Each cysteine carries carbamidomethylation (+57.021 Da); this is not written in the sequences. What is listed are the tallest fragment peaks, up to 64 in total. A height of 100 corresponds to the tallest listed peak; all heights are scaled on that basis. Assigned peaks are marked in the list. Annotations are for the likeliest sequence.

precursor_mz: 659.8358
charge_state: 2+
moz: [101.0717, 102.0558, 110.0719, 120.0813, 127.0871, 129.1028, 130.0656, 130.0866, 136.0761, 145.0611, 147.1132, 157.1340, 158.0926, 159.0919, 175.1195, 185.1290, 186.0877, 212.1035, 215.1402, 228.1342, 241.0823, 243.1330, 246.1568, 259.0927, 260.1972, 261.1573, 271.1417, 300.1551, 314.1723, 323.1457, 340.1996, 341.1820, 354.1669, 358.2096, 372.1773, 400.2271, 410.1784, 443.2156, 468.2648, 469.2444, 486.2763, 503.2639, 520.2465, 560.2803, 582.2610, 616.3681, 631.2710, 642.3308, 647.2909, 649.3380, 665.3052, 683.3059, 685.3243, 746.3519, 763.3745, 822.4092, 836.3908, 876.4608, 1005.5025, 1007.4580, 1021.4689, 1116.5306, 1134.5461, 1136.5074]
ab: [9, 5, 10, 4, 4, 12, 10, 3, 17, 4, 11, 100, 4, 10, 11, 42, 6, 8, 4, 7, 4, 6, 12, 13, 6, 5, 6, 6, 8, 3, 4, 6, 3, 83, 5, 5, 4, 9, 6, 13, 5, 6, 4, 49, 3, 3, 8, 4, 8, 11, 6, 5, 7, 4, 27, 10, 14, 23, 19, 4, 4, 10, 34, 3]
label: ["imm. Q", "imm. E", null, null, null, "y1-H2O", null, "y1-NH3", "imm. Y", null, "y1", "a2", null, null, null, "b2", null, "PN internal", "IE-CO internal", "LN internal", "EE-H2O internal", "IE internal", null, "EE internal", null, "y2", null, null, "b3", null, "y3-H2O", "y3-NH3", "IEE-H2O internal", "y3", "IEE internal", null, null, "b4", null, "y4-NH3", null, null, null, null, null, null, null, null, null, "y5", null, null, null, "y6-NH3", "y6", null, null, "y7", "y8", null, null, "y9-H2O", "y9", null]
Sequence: AIEELNYQPNK [confident, 99%]
Calculated mass: 1317.6565 Da
Precursor error: +0.4 ppm
Intensity explained: 67%
Bond coverage: 8 of 10

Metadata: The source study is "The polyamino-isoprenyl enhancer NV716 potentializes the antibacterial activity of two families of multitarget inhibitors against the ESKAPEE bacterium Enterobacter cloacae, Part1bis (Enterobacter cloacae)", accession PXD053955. Species sampled: Enterobacter cloacae. Conditions of this sample: strain: ATCC 23355; material: cell lysate; extract: streptavidin enrichment of click-labelled proteins. The sample was digested using trypsin. The measurements were made on Q Exactive Plus. These are deconvoluted peaks, so an ion of higher charge, the precursor included, can appear at its 1+ m/z.